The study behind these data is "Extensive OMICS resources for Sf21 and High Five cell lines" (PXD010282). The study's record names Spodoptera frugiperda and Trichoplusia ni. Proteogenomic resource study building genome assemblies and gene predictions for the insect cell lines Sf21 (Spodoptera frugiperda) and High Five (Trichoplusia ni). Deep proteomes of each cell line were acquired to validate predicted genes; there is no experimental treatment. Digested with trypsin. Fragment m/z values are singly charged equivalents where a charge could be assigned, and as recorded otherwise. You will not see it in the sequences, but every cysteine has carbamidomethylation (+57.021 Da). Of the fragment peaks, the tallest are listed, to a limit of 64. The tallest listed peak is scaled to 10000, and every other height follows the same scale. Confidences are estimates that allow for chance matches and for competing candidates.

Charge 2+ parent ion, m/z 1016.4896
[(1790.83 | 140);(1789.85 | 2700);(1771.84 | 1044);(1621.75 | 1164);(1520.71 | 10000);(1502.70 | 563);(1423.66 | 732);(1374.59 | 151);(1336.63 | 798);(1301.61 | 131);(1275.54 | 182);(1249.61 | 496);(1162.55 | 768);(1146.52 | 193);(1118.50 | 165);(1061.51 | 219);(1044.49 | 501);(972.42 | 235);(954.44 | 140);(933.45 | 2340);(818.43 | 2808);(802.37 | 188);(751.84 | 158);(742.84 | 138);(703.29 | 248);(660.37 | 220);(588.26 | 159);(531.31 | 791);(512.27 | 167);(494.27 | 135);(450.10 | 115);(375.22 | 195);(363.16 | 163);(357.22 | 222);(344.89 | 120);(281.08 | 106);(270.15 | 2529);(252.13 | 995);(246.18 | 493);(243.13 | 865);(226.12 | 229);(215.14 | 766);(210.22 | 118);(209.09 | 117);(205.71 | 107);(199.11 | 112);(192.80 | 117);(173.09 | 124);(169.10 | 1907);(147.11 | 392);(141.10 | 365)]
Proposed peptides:
1) IEPATPSSSTQN[Deamidated]GTEGVEVK - near certain, 99%
Modified residues: deamidation on N12
Calculated monoisotopic mass: 2030.9644 Da
Intensity explained: 91%
Cleavages seen: 14 of 19
Order not shown by the fragments: I1-E2, P3-A4, G13-T14, G16-V17
Marked peaks: {"1520.71": "y15", "818.43": "y8", "1789.85": "y18", "270.15": "internal-PAT", "933.45": "y9", "169.10": "internal-PA", "1621.75": "y16", "1771.84": "y18-H2O", "252.13": "internal-PAT-H2O", "243.13": "b2", "1336.63": "y13", "531.31": "y5", "1162.55": "y11", "215.14": "a2", "1423.66": "y14", "1502.70": "y15-H2O", "1044.49": "y10-NH3", "246.18": "y2", "147.11": "y1", "141.10": "internal-PA-CO", "357.22": "y3-H2O", "660.37": "y6", "1061.51": "y10", "375.22": "y3", "802.37": "y16-H2O^2", "512.27": "b5", "588.26": "internal-PSSSTQ", "751.84": "y15-H2O^2", "494.27": "b5-H2O", "173.09": "internal-AT", "199.11": "internal-TP"}